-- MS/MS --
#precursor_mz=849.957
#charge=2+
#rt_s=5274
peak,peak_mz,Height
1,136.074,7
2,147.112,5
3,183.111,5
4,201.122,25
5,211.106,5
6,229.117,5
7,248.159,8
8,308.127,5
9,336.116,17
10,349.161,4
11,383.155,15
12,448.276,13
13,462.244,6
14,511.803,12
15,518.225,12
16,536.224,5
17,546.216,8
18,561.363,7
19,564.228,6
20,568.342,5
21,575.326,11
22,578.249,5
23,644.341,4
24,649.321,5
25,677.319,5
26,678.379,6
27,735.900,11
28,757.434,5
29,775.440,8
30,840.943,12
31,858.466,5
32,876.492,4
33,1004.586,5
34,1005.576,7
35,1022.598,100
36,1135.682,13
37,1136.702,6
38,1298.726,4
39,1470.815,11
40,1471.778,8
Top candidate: EVN[+0.9840]GYIPNHLISLTK
Match confidence: high, 98%
Mods: deamidation on N3 | Monoisotopic mass: 1697.8988 Da | Intensity explained: 80% | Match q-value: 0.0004 | Observed mass: 1697.899 Da | Order not fixed by the main ion series: E1-V2, P7-L10, S12-L13
Fragment annotation:
| m/z | ion |
|---|---|
| 1022.598 | y9 |
| 201.122 | a2 |
| 336.116 | internal N[+0.9840]GY |
| 383.155 | b4-H2O |
| 448.276 | y4 |
| 1135.682 | y10 |
| 511.803 | y9(2+) |
| 840.943 | p-H2O(2+) |
| 735.900 | y13(2+) |
| 575.326 | internal PNHLI |
| 248.159 | y2 |
| 546.216 | b5-H2O |
| 1005.576 | y9-NH3 |
| 136.074 | imm. Y |
| 561.363 | y5 |
| 564.228 | b5 |
| 462.244 | internal IPNH |
| 678.379 | y12(2+) |
| 211.106 | b2-H2O |
| 229.117 | b2 |
| 147.112 | y1 |
| 649.321 | a6 |
| 677.319 | b6 |
| 568.342 | y10(2+) |
| 1004.586 | y9-H2O |
| 1298.726 | y11 |
| 349.161 | internal PNH |

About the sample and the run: Sample conditions: organism: Saccharomyces cerevisiae. Protease for the digest: trypsin. Fragmentation was done with HCD.